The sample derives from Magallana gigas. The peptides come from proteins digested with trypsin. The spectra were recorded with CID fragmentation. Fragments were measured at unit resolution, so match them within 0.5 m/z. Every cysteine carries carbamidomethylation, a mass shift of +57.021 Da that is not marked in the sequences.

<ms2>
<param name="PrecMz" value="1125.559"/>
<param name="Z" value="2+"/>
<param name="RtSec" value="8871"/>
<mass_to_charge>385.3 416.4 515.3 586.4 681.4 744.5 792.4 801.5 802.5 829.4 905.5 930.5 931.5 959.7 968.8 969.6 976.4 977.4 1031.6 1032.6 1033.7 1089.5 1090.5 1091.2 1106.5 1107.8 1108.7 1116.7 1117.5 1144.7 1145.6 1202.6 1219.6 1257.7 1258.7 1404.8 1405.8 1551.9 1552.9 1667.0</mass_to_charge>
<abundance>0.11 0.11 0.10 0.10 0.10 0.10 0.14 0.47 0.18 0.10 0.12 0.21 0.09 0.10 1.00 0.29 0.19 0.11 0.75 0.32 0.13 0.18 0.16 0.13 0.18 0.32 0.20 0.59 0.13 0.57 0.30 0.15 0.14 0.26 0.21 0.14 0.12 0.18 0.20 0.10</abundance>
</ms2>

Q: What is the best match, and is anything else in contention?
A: QGEPGDDFFIITEGSAAVLQR
Match confidence: 0.99

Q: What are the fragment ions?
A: y3 +LQR 416.4 | y4 +V 515.3 | y5 +A 586.4 | y7 +SA 744.5 | y8 +G 801.5 | y9 +E 930.5 | y10 +T 1031.6 | y11 +I 1144.7 | y12 +I 1257.7 | y13 +F 1404.8 | y14 +F 1551.9 | y15 +D 1667.0 | y18(2+) +PGD 968.8 | b10 1106.5 | b11 +I 1219.6 | y18-H2O(2+) 959.7 | b7-H2O 681.4 | b8-NH3 829.4 | b9-NH3 976.4 | b10-NH3 1089.5 | b11-NH3 1202.6 | prec-H2O(2+) 1116.7 | y8 13C 802.5 | y9 13C 931.5 | b9-NH3 13C 977.4 | y10 13C 1032.6 | b10-NH3 13C 1090.5 | y11 13C 1145.6 | y12 13C 1258.7 | y13 13C 1405.8 | y14 13C 1552.9

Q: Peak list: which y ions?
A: y3, y4, y5, y7, y8, y9, y10, y11, y12, y13, y14, y15 and y18.

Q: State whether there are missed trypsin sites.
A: There are none.

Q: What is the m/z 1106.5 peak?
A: That peak, m/z 1106.5, is b10: the first 10 residues (QGEPGDDFFI), charge 1+.

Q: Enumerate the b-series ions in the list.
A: b10 and b11.